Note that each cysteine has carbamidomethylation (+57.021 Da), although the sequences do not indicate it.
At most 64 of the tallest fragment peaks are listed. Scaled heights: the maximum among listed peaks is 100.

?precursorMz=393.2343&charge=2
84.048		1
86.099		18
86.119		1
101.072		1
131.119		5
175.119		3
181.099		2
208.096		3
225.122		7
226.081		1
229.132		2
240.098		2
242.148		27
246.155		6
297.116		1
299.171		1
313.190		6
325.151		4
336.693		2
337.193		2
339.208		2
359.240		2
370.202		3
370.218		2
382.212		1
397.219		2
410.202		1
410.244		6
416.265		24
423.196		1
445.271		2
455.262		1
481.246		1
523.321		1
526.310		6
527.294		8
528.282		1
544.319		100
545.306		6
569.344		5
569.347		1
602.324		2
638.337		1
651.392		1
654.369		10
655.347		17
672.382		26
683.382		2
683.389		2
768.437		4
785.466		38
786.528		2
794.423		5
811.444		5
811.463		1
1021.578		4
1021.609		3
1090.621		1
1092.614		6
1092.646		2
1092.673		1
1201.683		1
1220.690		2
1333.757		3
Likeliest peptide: IQQGLAR - very strong
Modified residues: none; Formula: C33H60N12O10; Monoisotopic mass: 784.4555 Da; Intensity explained: 70%; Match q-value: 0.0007; Protein's organism: Helicobacter pylori; Observed mass: 784.454 Da; Order taken from the database: none
Peak labels:
86.099,imm. L/I
101.072,imm. Q
175.119,y1
225.122,b2-NH3
229.132,y2-NH3
242.148,b2
246.155,y2
299.171,QGL internal
336.693,y6++
359.240,y3
370.202,b3
410.202,b4-NH3
416.265,y4
527.294,y5-NH3
544.319,y5
655.347,y6-NH3
672.382,y6
785.466,prec

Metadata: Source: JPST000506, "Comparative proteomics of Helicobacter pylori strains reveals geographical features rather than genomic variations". Recorded for this sample: organism: Helicobacter pylori. The protein sample was treated with trypsin for digestion.